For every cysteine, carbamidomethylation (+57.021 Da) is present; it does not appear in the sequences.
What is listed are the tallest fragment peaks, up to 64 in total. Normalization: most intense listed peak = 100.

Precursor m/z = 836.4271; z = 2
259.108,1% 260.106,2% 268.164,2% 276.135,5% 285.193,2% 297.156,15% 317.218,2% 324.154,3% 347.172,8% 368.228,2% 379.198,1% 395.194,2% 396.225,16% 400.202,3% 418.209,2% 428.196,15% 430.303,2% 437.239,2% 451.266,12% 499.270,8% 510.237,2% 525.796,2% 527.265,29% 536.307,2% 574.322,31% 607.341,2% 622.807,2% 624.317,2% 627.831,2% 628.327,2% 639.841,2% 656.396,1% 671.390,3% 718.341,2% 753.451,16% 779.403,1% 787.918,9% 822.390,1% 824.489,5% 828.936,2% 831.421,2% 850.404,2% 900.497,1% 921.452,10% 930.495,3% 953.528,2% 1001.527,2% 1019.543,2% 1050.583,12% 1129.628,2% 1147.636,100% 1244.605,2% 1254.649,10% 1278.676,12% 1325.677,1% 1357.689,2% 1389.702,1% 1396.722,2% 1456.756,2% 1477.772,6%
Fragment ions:
671.390	y5
900.497	y8 +ASA
1254.649	y11 +PEQ
627.831	y11²⁺
1325.677	y12 +A
1396.722	y13 +A
276.135	b2 +FQ
347.172	b3 +A
418.209	b4 +A
259.108	b2-NH3
400.202	b4-H2O
628.327	y11²⁺ iso1
Proposed peptide: FQAAPEQASAPQWLK
Assignment confidence: probable, 90%
Mods: none | Molecular formula: C77H114N20O22 | Theoretical neutral mass: 1670.8417 Da | Error: -1.2 ppm | Cleavages seen: 5 of 14 | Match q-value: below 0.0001 | Taxon: Myxococcus xanthus | Measured neutral mass: 1670.840 Da | Residues whose order the peaks leave open: F1-Q2, P5-Q7, A8-A10, P11-K15

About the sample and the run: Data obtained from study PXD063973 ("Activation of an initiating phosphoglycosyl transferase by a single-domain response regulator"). Organism: Myxococcus xanthus DK 1622. Recorded for this sample: strain: DK1622 background; material: cells. Digested with trypsin. The instrument was Orbitrap Exploris 480, and the fragmentation method was HCD.